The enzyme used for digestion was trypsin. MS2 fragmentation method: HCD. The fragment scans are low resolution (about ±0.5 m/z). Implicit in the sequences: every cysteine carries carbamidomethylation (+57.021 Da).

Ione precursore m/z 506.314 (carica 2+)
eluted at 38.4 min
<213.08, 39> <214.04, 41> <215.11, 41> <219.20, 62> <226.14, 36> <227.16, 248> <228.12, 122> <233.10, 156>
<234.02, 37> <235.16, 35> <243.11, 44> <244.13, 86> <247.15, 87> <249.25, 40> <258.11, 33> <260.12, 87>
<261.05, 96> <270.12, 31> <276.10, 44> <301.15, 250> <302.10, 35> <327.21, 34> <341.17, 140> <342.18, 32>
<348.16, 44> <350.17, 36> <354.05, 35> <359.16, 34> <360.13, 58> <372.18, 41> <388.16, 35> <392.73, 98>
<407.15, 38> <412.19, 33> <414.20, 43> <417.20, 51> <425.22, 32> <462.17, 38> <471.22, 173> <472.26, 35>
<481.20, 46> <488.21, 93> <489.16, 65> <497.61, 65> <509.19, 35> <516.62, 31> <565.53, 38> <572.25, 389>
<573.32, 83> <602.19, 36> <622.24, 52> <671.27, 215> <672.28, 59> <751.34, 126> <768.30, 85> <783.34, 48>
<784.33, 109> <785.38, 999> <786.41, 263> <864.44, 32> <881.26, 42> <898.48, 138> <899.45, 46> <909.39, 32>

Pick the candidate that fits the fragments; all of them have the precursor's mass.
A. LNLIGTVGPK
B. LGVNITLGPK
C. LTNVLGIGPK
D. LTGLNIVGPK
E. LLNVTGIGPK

Candidate E.

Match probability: 99%
Ions assigned: y(2)-18 at 226.14; b(2) at 227.16; y(2) at 244.13; y(3) at 301.15; b(3) at 341.17; a(4) at 412.19; y(4) at 414.20; y(5) at 471.22; y(5) M+1 at 472.26; y(6) at 572.25; y(6) M+1 at 573.32; y(7) at 671.27; y(7) M+1 at 672.28; b(8)-17 at 751.34; b(8) or y(8)-17 at 768.30; y(8) at 785.38; y(8) M+1 at 786.41; y(9) at 898.48; y(9) M+1 at 899.45